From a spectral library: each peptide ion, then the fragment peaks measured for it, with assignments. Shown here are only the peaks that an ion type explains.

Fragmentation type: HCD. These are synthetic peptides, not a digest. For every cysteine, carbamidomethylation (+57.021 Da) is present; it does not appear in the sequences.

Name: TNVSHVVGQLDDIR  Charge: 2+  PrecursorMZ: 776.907
110.0713; 29 imm(H)
158.0925; 5 y1-NH3
175.1188; 29 y1
186.0881; 4 internal-GQ
197.1031; 5 internal-SH-CO
207.0879; 4 internal-SH-H2O
209.1396; 12 internal-HV-CO
216.0978; 40 b2
225.0982; 20 internal-SH
237.1344; 8 internal-HV
271.1766; 6 y2-NH3
285.1573; 4 internal-VGQ
288.2026; 100 y2
306.1554; 5 internal-VSH-H2O
315.1660; 7 b3
324.1660; 17 internal-VSH
344.1437; 3 internal-LDD
403.2295; 15 y3
423.2332; 6 internal-VSHV
511.2653; 11 a5
521.2448; 12 b5-H2O
539.2573; 14 b5
610.3346; 5 a6
638.3250; 10 b6
816.4205; 24 y7
915.4877; 37 y8
1014.5580; 22 y9
1151.6201; 8 y10
1238.6515; 9 y11
Confidence: confident, 99%

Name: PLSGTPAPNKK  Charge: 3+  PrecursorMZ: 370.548
129.1022; 100 y1-H2O
130.0866; 23 y1-NH3
141.1024; 64 internal-PA-CO
147.1123; 27 y1
169.0965; 29 internal-PA
183.1490; 73 a2
184.1078; 18 internal-PN-CO
211.1443; 40 b2
212.1026; 49 internal-PN
243.1446; 32 internal-NK
257.1964; 17 y2-H2O
275.2079; 45 y2
298.1771; 29 b3
337.1859; 18 b4-H2O
340.1988; 33 internal-PNK
355.1981; 26 b4
389.2505; 24 y3
428.2491; 15 a5
438.2341; 91 b5-H2O
456.2444; 40 b5
469.2764; 14 y4-NH3
486.3026; 87 y4
557.3367; 14 y5
654.3877; 13 y6
Confidence: confident, 99%